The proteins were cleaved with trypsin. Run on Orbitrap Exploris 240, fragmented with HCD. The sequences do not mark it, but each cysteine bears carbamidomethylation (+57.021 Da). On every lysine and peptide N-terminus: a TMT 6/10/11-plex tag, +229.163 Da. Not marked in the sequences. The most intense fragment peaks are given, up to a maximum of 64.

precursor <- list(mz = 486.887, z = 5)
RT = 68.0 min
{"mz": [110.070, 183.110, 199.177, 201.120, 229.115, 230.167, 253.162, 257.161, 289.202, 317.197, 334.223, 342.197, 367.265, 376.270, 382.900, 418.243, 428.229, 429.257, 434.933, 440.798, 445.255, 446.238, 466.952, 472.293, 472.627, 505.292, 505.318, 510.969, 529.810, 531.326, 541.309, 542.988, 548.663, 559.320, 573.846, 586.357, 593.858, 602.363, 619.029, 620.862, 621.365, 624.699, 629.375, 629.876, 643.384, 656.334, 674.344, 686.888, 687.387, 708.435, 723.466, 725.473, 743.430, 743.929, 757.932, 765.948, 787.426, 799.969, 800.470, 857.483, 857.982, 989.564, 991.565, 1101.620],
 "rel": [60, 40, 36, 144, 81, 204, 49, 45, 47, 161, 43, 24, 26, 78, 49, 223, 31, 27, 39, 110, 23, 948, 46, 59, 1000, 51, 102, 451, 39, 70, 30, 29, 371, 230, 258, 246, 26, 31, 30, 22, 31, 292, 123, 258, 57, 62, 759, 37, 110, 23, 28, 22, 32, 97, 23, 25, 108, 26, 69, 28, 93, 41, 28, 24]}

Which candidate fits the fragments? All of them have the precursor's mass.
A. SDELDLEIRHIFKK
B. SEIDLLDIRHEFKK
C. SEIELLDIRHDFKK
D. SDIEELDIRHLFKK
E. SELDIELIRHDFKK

SEIDLLDIRHEFKK, option B.

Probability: 0.99
Peak annotations:
376.270  y1
367.265  y2^2
440.798  y3^2
505.318  y4^2
573.846  y5^2
382.900  y5^3
434.933  y6^3
708.435  y7^2
472.627  y7^3
765.948  y8^2
510.969  y8^3
548.663  y9^3
586.357  y10^3
624.699  y11^3
317.197  b1
446.238  b2
559.320  b3
674.344  b4
787.426  b5
643.384  y6-NH3^2
428.229  b2-H2O
541.309  b3-H2O
656.334  b4-H2O
289.202  a1
418.243  a2
531.326  a3
201.120  internal ID-CO
229.115  internal ID
342.197  internal IDL
110.070  imm(H)
230.167  tag ion